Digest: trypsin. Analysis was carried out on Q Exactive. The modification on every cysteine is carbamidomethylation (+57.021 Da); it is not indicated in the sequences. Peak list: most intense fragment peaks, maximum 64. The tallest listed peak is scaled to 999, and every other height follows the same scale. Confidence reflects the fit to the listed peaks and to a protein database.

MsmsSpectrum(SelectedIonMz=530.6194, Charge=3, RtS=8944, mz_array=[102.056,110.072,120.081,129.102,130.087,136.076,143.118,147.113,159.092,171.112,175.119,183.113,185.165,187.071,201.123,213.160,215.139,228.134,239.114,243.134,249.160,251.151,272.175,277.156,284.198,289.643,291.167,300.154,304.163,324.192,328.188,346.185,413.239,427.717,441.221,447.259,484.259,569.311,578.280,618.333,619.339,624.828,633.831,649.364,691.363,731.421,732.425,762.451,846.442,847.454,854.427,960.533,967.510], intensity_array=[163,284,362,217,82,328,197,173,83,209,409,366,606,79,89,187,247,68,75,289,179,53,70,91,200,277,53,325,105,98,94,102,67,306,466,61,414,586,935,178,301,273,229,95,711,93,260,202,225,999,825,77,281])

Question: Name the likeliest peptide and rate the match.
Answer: (-17.03)-QVLEGLLYLHHER
Confidence in the match: 0.99

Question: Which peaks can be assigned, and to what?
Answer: 102.056 = immonium E, 110.072 = immonium H, 136.076 = immonium Y, 143.118 = internal GL-28, 171.112 = internal GL, 175.119 = y1, 183.113 = a2, 185.165 = internal VL-28, 187.071 = internal EG, 213.160 = internal VL, 215.139 = internal LE-28, 243.134 = internal LE, 249.160 = internal LY-28, 251.151 = internal LH, 277.156 = internal LY, 284.198 = internal GLL, 289.643 = y4(2+), 300.154 = internal LEG, 304.163 = y2, 324.192 = b3, 346.185 = y5(2+), 413.239 = internal LEGL, 427.717 = y6(2+), 441.221 = y3, 447.259 = internal GLLY, 484.259 = y7(2+), 569.311 = y9(2+), 578.280 = y4, 624.828 = y10-18(2+), 633.831 = y10(2+), 691.363 = y5, 854.427 = y6, 967.510 = y7

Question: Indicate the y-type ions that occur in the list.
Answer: y1, y2, y3, y4, y5, y6, y7, y9 and y10.

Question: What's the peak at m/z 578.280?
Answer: The peak at m/z 578.280 is y4: the last 4 residues (HHER), charge 1+.

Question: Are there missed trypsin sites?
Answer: Zero.

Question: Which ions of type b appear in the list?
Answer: b3.